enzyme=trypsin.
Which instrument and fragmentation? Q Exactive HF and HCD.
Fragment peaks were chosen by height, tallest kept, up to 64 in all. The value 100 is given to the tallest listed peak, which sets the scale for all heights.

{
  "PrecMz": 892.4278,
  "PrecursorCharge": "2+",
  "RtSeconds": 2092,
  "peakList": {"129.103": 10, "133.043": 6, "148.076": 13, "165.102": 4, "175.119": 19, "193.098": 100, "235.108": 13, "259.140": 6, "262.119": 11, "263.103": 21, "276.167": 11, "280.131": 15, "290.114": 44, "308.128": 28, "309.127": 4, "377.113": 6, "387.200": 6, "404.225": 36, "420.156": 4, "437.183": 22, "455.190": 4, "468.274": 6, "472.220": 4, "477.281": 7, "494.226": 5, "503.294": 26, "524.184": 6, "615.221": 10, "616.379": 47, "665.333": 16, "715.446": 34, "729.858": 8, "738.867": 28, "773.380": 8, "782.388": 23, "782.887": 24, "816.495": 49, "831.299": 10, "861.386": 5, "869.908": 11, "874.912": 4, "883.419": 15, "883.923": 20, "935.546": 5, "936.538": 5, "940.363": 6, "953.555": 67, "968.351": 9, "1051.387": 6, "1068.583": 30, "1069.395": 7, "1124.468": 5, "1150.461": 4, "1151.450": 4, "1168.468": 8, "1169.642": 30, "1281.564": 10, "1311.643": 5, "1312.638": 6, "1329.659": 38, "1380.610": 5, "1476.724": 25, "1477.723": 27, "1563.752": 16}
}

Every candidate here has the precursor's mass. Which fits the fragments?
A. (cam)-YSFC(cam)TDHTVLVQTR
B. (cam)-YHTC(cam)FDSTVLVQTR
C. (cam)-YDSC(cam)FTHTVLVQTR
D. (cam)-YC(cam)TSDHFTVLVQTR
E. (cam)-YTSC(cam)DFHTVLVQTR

The answer is A, (cam)-YSFC(cam)TDHTVLVQTR. Series b and y, matched ions: 26 for A, 14 for B, 17 for C, 14 for D and 17 for E.

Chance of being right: 85%
Peak labels: 175.119 -> y1, 276.167 -> y2, 404.225 -> y3, 503.294 -> y4, 616.379 -> y5, 715.446 -> y6, 816.495 -> y7, 953.555 -> y8, 477.281 -> y8 2+, 1068.583 -> y9, 1169.642 -> y10, 1329.659 -> y11, 665.333 -> y11 2+, 1476.724 -> y12, 738.867 -> y12 2+, 1563.752 -> y13, 782.388 -> y13 2+, 308.128 -> b2, 455.190 -> b3, 615.221 -> b4, 831.299 -> b6, 968.351 -> b7, 1069.395 -> b8, 1168.468 -> b9, 1281.564 -> b10, 1380.610 -> b11, 259.140 -> y2-NH3, 387.200 -> y3-NH3, 935.546 -> y8-H2O, 936.538 -> y8-NH3, 468.274 -> y8-H2O 2+, 1311.643 -> y11-H2O, 1312.638 -> y11-NH3, 729.858 -> y12-H2O 2+, 773.380 -> y13-H2O 2+, 290.114 -> b2-H2O, 437.183 -> b3-H2O, 1051.387 -> b8-H2O, 1150.461 -> b9-H2O, 193.098 -> a1, 280.131 -> a2, 940.363 -> a7, 883.419 -> precursor-H2O 2+, 883.923 -> precursor-NH3 2+, 235.108 -> int SF, 377.113 -> int C(cam)TD, 524.184 -> int FC(cam)TD, 133.043 -> imm(C(cam)), 782.887 -> y13 2+ 13C, 1477.723 -> y12 13C